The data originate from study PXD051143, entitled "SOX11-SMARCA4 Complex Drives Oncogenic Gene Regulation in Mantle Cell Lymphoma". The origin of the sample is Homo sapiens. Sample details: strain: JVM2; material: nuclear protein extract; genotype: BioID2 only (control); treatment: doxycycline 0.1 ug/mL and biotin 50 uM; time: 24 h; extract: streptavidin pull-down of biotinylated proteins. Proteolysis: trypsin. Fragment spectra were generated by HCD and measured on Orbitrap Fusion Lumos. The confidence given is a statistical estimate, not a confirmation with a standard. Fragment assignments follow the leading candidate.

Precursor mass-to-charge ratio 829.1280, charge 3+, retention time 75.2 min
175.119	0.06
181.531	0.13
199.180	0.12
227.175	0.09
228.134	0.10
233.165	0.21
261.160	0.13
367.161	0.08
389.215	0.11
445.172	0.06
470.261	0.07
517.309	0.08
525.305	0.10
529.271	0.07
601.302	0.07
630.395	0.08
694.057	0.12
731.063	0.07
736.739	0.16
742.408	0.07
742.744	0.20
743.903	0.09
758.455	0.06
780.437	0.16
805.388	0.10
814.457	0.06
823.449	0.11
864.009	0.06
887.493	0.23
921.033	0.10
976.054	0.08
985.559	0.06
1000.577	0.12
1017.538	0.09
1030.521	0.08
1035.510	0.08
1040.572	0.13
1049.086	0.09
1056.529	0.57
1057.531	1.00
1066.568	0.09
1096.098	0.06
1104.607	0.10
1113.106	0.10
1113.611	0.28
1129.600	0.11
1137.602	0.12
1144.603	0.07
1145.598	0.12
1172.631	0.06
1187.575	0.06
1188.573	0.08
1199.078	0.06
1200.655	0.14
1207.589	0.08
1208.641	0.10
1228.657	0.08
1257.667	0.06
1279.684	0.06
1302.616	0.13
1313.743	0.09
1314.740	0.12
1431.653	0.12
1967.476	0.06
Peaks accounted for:
a2	233.165
b2	261.160
y4	389.215
y5	517.309
y6	630.395
y19^3	742.408
y7	758.455
precursor-NH3^3	823.449
y8	887.493
y17-NH3^2	976.054
y9	1000.577
b17-NH3^2	1040.572
b17^2	1049.086
y19-NH3^2	1104.607
y19^2	1113.106
b9	1172.631
y11	1200.655
y12	1313.743
y12 M+1	1314.740
Sequences that fit:
1) FLEQQNK(cm)ILLAELEQLKGQGK | moderate